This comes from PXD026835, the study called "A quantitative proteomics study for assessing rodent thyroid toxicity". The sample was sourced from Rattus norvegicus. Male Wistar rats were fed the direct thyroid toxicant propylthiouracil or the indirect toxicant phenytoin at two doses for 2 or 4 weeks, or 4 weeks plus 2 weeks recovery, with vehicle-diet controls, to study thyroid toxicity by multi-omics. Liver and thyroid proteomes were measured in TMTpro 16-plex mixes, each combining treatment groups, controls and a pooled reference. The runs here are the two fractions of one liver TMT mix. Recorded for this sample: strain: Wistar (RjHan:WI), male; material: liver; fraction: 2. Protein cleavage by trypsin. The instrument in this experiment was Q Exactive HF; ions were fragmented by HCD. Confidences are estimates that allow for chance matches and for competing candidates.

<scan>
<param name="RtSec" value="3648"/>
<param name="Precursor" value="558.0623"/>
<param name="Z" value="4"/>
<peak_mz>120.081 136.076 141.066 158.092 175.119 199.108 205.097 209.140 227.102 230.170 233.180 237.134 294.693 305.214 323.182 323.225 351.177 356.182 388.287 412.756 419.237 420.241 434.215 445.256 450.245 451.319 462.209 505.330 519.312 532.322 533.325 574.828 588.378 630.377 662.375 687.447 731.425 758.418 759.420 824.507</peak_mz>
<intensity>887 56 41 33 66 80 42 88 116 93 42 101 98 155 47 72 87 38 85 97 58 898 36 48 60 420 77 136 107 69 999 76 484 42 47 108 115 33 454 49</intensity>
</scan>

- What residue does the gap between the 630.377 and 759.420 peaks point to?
  The spacing of 129.043 matches glutamate (E), whose residue mass is 129.043.

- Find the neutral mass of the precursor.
  2228.220 Da = 4 × (m/z − 1.00728).

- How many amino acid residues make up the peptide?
  It has 15 residues.

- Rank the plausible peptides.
  [+304.2071]-DLPEFGTQGGVHVHK[+304.2071]
ID confidence: 99%

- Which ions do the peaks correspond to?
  {"533.325": "b2", "420.241": "b1", "120.081": "imm(F)", "588.378": "y2", "759.420": "b4", "451.319": "y1", "305.214": "tag ion", "505.330": "a2", "227.102": "internal PE", "731.425": "a4", "687.447": "y3", "519.312": "y7^2", "237.134": "internal VH", "294.693": "y2^2", "412.756": "y4^2", "209.140": "internal VH-CO", "351.177": "internal GGVH", "199.108": "internal PE-CO", "574.828": "y8-NH3^2", "824.507": "y4", "662.375": "y10^2", "205.097": "internal FG", "630.377": "b3"}

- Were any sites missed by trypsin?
  Zero missed sites.

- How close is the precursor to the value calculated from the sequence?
  Theoretical m/z = 558.0623, thus error = +0.1 ppm.

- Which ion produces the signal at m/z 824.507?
  The ion at m/z 824.507 is y4, corresponding to the last 4 residues (HVHK), charge 1+.